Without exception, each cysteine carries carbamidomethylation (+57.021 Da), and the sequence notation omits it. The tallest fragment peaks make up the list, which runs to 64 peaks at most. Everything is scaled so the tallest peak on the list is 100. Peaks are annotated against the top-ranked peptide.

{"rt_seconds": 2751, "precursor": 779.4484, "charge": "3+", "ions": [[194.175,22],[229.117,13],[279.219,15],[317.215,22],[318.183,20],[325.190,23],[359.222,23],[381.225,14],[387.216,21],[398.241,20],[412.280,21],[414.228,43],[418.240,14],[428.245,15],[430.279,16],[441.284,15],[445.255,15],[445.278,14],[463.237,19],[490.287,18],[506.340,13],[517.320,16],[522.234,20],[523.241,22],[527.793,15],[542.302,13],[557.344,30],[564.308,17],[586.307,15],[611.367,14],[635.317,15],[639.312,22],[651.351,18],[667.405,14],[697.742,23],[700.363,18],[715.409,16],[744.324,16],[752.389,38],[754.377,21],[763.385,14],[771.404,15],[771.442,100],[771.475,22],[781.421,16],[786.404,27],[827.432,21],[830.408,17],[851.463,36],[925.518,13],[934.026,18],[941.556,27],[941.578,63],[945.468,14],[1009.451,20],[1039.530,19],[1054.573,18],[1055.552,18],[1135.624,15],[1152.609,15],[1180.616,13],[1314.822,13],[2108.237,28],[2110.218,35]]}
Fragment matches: 941.58: y9; 752.39: b8; 851.46: b9; 2108.24: y22; 771.48: y7; 317.22: y3; 639.31: b7; 318.18: FGL internal; 398.24: NAIV internal; 1055.55: b11; 428.25: y4-17; 445.28: y4; 229.12: b2
Likeliest peptide: VEPGANAIVFGLGGIGLNVIQGLK - fairly high, 90%
Theoretical neutral mass: 2335.3264 Da; Error: -1.3 ppm; Matched intensity: 24%; Bonds covered: 9 of 23; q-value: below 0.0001; Protein match: S-(hydroxymethyl)glutathione dehydrogenase (CCNA_02601, A0A0H3CCJ0); Species: Caulobacter vibrioides; Stretches of unproven order: V1-E2, P3-A7, F10-G11, L12-I15, G16-L17, N18-I20, G22-K24

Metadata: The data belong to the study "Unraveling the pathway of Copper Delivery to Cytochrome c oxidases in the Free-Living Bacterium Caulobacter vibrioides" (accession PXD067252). Species of origin: Caulobacter vibrioides NA1000. The sample: strain: NA1000; material: whole cells. The proteins had been digested by trypsin. The experiment used timsTOF Pro as its mass spectrometer.